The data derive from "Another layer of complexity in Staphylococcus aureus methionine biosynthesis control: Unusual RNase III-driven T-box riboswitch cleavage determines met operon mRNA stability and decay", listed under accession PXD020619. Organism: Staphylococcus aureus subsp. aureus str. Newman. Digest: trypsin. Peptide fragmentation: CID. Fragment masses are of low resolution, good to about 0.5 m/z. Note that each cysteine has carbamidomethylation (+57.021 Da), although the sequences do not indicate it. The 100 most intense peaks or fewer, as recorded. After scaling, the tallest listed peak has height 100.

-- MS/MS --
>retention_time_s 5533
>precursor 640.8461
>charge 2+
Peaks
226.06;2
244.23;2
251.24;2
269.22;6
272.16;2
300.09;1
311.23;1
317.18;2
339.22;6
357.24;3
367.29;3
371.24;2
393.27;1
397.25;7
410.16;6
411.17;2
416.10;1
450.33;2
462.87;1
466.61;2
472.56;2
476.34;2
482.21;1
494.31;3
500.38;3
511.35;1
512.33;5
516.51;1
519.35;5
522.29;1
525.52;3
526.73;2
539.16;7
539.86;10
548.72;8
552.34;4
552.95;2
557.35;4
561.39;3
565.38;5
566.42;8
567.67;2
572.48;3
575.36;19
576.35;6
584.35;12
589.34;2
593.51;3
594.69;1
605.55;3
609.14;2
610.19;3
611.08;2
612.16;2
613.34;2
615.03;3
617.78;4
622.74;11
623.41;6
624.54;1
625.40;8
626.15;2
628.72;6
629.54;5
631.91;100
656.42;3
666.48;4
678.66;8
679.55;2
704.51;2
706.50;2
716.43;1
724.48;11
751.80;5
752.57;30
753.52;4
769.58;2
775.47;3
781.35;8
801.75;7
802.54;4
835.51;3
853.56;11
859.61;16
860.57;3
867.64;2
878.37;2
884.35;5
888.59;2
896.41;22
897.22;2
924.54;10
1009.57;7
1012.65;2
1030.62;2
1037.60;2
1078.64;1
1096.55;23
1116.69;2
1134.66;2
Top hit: ENLAEVLDKHL
Certainty: secure, 99%
Lower-ranked matches: none in contention
Modifications: none
Molecular formula: C56H93N15O19
Calculated monoisotopic mass: 1279.6772 Da
Mass error: +0.3 ppm
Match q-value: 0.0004
Fragment assignments:
mz,ion
226.06,b2-H2O
269.22,y2
339.22,b3-H2O
357.24,b3
397.25,y3
410.16,b4-H2O
494.31,y4-H2O
512.33,y4
519.35,y9++
557.35,b5
575.36,b10++
625.40,y5
631.91,precursor-H2O++
656.42,b6
724.48,y6
835.51,y7-H2O
853.56,y7
924.54,y8
1037.60,y9